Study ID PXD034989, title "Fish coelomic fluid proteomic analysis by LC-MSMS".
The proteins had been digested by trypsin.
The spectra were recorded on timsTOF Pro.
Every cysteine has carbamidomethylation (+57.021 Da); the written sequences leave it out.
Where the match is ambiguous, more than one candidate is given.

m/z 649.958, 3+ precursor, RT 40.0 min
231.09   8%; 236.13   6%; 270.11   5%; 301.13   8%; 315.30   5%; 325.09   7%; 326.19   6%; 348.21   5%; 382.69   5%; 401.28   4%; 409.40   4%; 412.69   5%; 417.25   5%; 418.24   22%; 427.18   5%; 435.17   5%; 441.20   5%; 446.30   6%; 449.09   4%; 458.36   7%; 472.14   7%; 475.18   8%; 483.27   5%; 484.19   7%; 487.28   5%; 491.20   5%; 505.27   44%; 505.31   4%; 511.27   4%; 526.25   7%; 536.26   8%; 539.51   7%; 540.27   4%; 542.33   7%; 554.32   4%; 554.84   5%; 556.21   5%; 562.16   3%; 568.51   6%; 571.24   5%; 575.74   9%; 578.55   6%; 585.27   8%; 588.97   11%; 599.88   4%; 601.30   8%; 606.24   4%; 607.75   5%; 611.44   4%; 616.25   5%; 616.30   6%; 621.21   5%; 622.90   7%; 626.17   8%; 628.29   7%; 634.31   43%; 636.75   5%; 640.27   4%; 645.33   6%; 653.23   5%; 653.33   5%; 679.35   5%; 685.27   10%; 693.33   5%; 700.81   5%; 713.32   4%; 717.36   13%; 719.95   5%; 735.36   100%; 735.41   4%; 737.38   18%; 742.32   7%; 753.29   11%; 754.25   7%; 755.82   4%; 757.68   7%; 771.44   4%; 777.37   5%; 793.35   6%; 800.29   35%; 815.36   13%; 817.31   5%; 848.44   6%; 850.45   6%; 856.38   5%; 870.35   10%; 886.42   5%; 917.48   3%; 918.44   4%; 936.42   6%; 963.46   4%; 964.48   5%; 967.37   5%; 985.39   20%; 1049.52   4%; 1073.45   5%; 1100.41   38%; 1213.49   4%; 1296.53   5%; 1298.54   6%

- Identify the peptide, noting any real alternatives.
  YHPIDDEDDITESSVGR
Confidence in the match: very high, 99%
Other contenders: nothing close

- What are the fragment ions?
    301.13 b2
  418.24 y4
  441.20 internal-PIDD
  484.19 b8-18^2
  505.27 y5
  511.27 b4
  616.30 y6-18
  634.31 y6
  685.27 internal-PIDDED
  717.36 y7-18
  735.36 y7
  815.36 y15-18^2
  848.44 y8
  870.35 b7
  963.46 y9
  967.37 b8-18
  985.39 b8
  1100.41 b9
  1213.49 b10
  1296.53 b11-18

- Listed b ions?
  b2, b4, b7, b8, b9 and b10.

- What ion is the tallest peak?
  You are looking at y7 at m/z 735.36, which corresponds to the last 7 residues (TESSVGR), charge 1+.